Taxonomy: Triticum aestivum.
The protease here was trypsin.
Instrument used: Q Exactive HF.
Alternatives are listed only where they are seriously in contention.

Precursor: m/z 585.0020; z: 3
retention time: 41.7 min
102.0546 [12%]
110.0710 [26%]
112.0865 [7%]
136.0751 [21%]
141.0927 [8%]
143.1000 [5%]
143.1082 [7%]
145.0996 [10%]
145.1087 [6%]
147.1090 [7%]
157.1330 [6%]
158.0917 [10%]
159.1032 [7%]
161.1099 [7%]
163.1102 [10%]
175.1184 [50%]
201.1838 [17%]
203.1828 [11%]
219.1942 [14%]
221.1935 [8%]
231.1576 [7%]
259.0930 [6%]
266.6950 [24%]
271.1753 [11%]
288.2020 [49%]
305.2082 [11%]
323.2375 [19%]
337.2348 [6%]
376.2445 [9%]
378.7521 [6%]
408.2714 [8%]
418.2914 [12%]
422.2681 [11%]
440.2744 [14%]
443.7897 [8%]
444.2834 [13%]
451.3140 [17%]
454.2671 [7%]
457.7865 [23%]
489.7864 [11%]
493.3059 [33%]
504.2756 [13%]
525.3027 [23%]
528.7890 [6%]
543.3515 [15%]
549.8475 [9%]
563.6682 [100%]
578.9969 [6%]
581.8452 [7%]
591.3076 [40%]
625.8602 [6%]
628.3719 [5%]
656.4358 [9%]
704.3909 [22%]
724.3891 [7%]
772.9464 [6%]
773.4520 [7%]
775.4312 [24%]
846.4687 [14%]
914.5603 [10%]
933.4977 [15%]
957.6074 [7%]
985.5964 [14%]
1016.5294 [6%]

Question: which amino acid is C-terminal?
Arginine, written R.

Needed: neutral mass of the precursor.
The value is 1751.984 Da, the product of (m/z − 1.00728) and 3.

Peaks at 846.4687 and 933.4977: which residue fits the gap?
The gap comes to 87.0290. The residue that fits is serine (S), residue mass 87.0320.

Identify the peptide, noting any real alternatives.
[+304.2054]-RVLM[+15.9949]SAALSSELR
Confidence: 99%

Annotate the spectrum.
175.1184,y1
288.2020,y2
504.2756,y4
591.3076,y5
704.3909,y6
775.4312,y7
846.4687,y8
933.4977,y9
231.1576,b1++
337.2348,b3++
454.2671,b5++
489.7864,b6++
525.3027,b7++
581.8452,b8++
158.0917,y1-NH3
271.1753,y2-NH3
1016.5294,y10-CH4SO
543.3515,b2-NH3
656.4358,b3-NH3
724.3891,b11-H2O++
563.6682,p-CH4SO+++
578.9969,p-H2O+++
102.0546,Imm-E
112.0865,Imm-R-NH3

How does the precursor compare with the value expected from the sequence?
A theoretical m/z of 585.0030 puts the error at -1.6 ppm.

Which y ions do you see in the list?
y1, y2, y4, y5, y6, y7, y8 and y9.

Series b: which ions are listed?
b1, b3, b5, b6, b7 and b8.